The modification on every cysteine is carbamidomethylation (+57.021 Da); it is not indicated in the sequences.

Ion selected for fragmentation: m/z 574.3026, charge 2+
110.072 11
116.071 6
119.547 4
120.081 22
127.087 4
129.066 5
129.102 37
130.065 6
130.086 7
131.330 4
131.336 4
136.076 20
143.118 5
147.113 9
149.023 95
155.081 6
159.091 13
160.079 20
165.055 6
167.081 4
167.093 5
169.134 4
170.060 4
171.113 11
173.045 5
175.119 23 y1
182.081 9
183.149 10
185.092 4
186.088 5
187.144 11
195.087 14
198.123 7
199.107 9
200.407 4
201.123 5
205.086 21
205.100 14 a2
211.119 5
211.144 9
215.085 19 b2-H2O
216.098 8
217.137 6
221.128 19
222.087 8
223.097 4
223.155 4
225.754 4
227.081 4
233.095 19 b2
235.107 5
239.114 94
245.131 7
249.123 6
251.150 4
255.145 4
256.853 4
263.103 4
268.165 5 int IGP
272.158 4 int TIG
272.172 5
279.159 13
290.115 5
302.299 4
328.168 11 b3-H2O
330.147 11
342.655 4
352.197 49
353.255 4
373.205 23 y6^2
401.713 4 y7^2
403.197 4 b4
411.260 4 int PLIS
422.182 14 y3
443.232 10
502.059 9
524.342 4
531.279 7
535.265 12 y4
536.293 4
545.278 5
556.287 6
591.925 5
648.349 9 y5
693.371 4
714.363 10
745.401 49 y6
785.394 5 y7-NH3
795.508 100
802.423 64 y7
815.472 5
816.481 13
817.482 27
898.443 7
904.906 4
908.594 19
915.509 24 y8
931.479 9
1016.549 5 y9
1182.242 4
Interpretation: MTIGPLISCR
Conf.: 99%
Mods: only the fixed ones
Molecular formula: C48H86N14O14S2
Calculated monoisotopic mass: 1146.5889 Da
Matched intensity: 24%
Bond coverage: 8 of 9
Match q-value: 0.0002
Neutral mass: 1146.591 Da
Order not fixed by the main ion series: S8-C9

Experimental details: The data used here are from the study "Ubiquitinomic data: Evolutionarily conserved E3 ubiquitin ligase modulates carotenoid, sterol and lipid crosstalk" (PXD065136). This one is from Phaffia rhodozyma. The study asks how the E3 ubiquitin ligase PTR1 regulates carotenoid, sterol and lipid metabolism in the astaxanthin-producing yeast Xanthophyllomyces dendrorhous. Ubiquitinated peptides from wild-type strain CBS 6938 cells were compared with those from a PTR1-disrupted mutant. Sample details: strain: CBS 6938; genotype: wild type; material: cells; time: 12 h culture; extract: K-ε-GG ubiquitin remnant peptide enrichment. Cleaved with trypsin. Tandem mass spectra were obtained on Q Exactive HF-X by means of HCD fragmentation.